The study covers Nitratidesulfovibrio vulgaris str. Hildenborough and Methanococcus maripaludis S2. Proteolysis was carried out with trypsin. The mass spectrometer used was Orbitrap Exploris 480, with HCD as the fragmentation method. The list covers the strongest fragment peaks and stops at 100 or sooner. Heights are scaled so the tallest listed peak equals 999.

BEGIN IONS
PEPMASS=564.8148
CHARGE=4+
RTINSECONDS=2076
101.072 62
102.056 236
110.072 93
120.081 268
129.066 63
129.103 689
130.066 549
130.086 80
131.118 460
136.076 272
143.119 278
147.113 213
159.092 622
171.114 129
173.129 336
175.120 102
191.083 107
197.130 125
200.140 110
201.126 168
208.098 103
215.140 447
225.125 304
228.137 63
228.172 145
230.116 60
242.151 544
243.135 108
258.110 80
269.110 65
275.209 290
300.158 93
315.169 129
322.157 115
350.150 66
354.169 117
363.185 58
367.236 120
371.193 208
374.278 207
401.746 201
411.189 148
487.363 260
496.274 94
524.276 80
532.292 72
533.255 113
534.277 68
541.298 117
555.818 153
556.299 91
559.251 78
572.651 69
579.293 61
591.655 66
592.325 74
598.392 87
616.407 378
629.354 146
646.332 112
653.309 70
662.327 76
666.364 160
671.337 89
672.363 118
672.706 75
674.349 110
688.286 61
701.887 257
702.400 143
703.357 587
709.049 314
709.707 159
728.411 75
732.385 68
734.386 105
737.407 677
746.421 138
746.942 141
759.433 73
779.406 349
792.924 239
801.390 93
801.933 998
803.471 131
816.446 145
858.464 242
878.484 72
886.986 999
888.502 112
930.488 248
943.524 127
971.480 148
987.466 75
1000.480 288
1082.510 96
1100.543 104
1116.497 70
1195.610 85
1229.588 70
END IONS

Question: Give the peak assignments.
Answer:
y1 +K	147.113
y2 +K	275.209
y3 +V	374.278
y4 +I	487.363
y5 +E	616.407
y6²⁺ +W	401.746
y11²⁺	701.887
y12²⁺ +A	737.407
y13²⁺ +E	801.933
y14²⁺ +L	858.464
y14³⁺	572.651
y15²⁺ +G	886.986
y15³⁺	591.655
y16²⁺ +L	943.524
y16³⁺	629.354
y17³⁺ +E	672.363
b2 +LQ	242.151
b3 +E	371.193
b5 +LG	541.298
b12²⁺	671.337
y1-H2O	129.103
y1-NH3	130.086
y5-H2O	598.392
y12-H2O²⁺	728.411
y13-H2O²⁺	792.924
b2-NH3	225.125
b3-NH3	354.169
b5-NH3	524.276
b11-NH3	1195.610
b12-H2O²⁺	662.327
internal LG-CO	143.119
internal LG	171.114
internal EL-CO	215.140
internal VK	228.172
internal QE-CO	230.116
internal EL	243.135
internal QE	258.110
internal ELG	300.158
immonium Q	101.072
immonium E	102.056
immonium W	159.092

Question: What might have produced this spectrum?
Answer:
1) LQELGLEASRDELWEIVKK - 99%

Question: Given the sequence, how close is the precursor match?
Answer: Calculation gives m/z 564.8113, hence an error of +6.2 ppm.